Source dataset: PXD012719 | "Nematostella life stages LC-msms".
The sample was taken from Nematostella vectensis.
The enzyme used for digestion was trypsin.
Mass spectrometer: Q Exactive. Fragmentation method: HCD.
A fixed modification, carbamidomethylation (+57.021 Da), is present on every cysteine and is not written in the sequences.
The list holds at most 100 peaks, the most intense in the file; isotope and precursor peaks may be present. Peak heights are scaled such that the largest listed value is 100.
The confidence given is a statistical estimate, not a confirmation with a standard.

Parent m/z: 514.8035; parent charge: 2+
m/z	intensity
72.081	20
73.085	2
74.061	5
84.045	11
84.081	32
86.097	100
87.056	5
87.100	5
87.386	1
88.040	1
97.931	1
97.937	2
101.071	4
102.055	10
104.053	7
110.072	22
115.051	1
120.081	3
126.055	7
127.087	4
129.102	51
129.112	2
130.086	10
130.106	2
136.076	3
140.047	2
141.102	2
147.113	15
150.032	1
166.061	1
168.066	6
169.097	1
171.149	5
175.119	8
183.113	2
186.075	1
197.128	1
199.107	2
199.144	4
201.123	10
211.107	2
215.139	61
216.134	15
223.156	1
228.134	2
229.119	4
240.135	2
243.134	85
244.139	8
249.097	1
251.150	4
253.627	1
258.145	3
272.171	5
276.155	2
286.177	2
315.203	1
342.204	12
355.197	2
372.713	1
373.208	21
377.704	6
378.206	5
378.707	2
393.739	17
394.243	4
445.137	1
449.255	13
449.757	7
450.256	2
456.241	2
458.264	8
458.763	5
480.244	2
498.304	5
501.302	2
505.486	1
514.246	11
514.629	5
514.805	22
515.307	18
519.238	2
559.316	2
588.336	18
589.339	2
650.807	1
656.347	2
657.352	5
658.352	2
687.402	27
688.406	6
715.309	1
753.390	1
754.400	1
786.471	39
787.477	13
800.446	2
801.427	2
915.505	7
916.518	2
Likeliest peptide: IEVVSKPEK (confidence 0.99)
Chemical formula: C46H81N11O15
Calculated monoisotopic mass: 1027.5914 Da
Matched intensity: 80%
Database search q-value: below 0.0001
Species: Nematostella vectensis
Measured neutral mass: 1027.592 Da
Order taken from the database: none
Marked peaks: imm. V 72.081, imm. V M+1 73.085, imm. E-18 84.045, imm. K-17 84.081, imm. L/I 86.097, imm. L/I M+1 87.100, imm. E 102.055, y1-18 129.102, y1-17 130.086, y1-18 M+1 130.106, y1 147.113, VV-28 internal 171.149, VV internal 199.144, EV-28 internal 201.123, EV-18 internal 211.107, a2 215.139, SK internal 216.134, EV internal 229.119, b2 243.134, b2 M+1 244.139, y2-18 258.145, y2 276.155, VVS internal 286.177, VSK internal 315.203, b3 342.204, y3-18 355.197, y3 373.208, y7^2+ 393.739, y7^2+ M+1 394.243, y8-18^2+ 449.255, y8-18^2+ M+1 449.757, y8-18^2+ M+2 450.256, y8^2+ 458.264, y8^2+ M+1 458.763, y4 501.302, precursor^2+ 514.805, precursor^2+ M+1 515.307, y5 588.336, y5 M+1 589.339, y6 687.402, y6 M+1 688.406, y7 786.471, y7 M+1 787.477, y8 915.505